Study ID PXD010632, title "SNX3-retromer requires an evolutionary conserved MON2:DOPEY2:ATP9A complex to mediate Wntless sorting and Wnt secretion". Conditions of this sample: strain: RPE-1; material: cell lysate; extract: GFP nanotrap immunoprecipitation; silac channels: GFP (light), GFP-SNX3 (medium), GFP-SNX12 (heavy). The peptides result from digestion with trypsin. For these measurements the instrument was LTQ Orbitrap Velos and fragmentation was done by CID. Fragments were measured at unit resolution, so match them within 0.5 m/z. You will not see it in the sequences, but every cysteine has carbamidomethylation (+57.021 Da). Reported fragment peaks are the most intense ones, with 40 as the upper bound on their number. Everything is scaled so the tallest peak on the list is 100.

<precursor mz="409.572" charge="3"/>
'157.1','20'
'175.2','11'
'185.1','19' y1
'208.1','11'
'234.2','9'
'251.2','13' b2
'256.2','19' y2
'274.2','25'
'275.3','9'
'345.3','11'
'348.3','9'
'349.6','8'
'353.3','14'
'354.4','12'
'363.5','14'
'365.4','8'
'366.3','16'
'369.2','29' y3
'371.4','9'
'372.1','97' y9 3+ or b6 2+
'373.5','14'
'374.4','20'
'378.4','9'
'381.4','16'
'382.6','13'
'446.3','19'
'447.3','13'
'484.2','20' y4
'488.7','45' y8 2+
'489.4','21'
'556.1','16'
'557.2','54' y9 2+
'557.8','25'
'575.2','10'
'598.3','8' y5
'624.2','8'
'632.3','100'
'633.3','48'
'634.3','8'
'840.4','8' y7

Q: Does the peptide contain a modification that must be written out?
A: Yes. The peptide carries the following: a heavy SILAC label on K3 and a heavy SILAC label on R10.

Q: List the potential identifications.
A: IHK[Label:13C(6)15N(2)]ELNDLAR[Label:13C(6)15N(4)]
Estimated confidence: 0.99
Runners-up: none

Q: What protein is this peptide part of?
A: Ubiquitin-conjugating enzyme E2 D2 (UBE2D2, P62837), residues 6 to 15.